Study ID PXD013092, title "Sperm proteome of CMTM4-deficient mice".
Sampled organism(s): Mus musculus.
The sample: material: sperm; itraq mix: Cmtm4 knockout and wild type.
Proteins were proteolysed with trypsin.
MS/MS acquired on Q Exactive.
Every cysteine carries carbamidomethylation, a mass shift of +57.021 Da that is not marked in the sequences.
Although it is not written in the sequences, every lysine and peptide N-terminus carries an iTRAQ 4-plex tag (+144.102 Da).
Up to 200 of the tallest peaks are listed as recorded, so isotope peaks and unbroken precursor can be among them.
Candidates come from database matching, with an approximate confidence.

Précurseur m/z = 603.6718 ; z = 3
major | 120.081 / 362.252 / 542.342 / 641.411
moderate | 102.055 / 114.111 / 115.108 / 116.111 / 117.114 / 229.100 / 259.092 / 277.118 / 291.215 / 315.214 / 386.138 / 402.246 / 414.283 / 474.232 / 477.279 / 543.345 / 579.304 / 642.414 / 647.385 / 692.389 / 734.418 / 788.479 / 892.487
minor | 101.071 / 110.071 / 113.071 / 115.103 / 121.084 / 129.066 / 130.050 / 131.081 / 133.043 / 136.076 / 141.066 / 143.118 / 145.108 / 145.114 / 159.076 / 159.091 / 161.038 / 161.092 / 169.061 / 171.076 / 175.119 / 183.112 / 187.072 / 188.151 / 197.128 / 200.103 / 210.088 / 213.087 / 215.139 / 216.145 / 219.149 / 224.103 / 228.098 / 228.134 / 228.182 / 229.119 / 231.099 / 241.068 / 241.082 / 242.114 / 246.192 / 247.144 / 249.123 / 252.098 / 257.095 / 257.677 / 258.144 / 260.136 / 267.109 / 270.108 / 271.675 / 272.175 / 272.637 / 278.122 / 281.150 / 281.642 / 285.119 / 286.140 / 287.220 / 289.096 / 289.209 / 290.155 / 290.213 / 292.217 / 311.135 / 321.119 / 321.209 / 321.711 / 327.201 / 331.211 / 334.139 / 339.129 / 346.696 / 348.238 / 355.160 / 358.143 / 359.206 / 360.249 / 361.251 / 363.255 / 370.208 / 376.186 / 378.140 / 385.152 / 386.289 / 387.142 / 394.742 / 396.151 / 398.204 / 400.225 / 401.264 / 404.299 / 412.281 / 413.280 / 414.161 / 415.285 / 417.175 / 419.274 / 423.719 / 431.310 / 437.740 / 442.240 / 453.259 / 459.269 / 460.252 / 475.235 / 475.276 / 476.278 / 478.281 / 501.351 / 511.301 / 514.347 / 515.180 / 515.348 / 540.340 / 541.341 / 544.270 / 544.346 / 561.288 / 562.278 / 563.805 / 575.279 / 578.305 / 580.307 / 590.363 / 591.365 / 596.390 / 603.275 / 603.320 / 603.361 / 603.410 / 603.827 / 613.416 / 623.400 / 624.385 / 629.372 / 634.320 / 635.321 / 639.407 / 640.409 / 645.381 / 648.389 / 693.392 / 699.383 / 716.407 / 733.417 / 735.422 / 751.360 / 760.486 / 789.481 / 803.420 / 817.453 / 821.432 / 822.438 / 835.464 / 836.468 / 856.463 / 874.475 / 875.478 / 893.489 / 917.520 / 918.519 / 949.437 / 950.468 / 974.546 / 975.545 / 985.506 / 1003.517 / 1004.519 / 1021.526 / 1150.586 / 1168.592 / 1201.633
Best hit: AVVQVFEGTSGIDAK
Confidence: confident
Modifications: only the fixed ones; Chemical formula: C75[13C]6H133N19[15N]2O25; Matched intensity: 67%; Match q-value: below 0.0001; Taxon: Mus musculus; Order not shown by the fragments: none
Peak assignments: b4 at 542.342 | y2 at 362.252 | b5 at 641.411 | imm(F) at 120.081 | y3 at 477.279 | y1 at 291.215 | b3 at 414.283 | y5 at 647.385 | b2 at 315.214 | y6 at 734.418 | tag reporter at 116.111 | tag reporter at 117.114 | tag reporter at 115.108 | tag reporter at 114.111 | b6 at 788.479 | b4 iso1 at 543.345 | b5 iso1 at 642.414 | y8 at 892.487 | FE internal at 277.118 | imm(E) at 102.055 | y4 at 590.363 | y2 iso1 at 363.255 | a4 at 514.347 | b1 at 216.145 | whole tag at 145.108 | b7 at 917.520 | y9-H2O at 1003.517 | y8-H2O at 874.475 | FEG internal at 334.139 | a3 at 386.289 | FE-CO internal at 249.123 | y9 at 1021.526 | y7 at 835.464 | a2 at 287.220 | y3 iso1 at 478.281 | b3 iso1 at 415.285 | y5 iso1 at 648.389 | y6 iso1 at 735.422 | y1 iso1 at 292.217 | a5 at 613.416 | GT internal at 159.076 | b6 iso1 at 789.481 | imm(F) iso1 at 121.084 | imm(Q) at 101.071 | EG-H2O internal at 169.061 | y8 iso1 at 893.489 | b8 at 974.546 | y3-H2O at 459.269 | b5-NH3 at 624.385 | VF-CO internal at 219.149 | y6-H2O at 716.407 | GT-H2O internal at 141.066 | a6 at 760.486 | VQ internal at 228.134 | y5-H2O at 629.372 | y8-H2O iso1 at 875.478 | b7 iso1 at 918.519 | y10-H2O at 1150.586 | GT-CO internal at 131.081 | b5-H2O at 623.400 | ID internal at 229.119 | y7-H2O at 817.453 | y4 iso1 at 591.365 | y10 at 1168.592 | GID internal at 286.140 | VVQ internal at 327.201 | b8 iso1 at 975.545 | EG internal at 187.072 | y8-H2O++ at 437.740 | a1 at 188.151 | y9-H2O iso1 at 1004.519 | a4 iso1 at 515.348 | FE internal iso1 at 278.122 | VF internal at 247.144 | b4 iso2 at 544.346 | y3-NH3 at 460.252 | VFE internal at 376.186 | y7 iso1 at 836.468 | tag reporter at 115.103 | SGI internal at 258.144 | b11-H2O at 1201.633